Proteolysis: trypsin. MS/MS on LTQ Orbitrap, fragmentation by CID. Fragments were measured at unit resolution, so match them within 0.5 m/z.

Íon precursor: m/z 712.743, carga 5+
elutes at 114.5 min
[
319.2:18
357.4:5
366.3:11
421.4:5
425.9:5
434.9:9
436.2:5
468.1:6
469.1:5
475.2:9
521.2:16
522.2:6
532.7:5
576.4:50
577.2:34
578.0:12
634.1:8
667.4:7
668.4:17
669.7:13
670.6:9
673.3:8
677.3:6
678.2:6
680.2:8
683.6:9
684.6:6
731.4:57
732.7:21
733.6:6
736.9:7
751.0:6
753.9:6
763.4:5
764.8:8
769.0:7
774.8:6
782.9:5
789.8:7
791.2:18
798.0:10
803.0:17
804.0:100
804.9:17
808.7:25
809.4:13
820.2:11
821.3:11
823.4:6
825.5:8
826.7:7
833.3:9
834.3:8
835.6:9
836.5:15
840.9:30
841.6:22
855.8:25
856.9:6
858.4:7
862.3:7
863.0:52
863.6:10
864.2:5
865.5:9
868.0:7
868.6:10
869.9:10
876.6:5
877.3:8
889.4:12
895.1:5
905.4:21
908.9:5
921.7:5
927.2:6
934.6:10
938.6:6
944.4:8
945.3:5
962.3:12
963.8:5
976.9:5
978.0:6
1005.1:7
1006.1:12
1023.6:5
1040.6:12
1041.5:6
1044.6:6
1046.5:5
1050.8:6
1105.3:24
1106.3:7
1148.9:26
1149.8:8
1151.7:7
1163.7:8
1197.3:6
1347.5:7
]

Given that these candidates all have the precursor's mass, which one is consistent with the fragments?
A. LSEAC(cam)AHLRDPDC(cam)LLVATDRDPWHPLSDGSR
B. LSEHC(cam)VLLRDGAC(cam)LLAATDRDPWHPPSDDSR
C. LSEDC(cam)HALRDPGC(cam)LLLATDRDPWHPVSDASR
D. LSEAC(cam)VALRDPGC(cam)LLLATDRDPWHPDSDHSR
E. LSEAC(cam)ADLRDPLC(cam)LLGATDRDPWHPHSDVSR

Candidate A.

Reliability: 99%
Annotation: 319.2: y3, 366.3: y7++, 434.9: y8++, 521.2: y5, 522.2: y5 isotope, 576.4: y10++, 683.6: b12++, 731.4: y7, 732.7: y19+++, 804.0: b21+++, 820.2: b14++ or y14++, 855.8: y15++, 868.6: y8, 876.6: b15++, 905.4: y16++, 1151.7: y10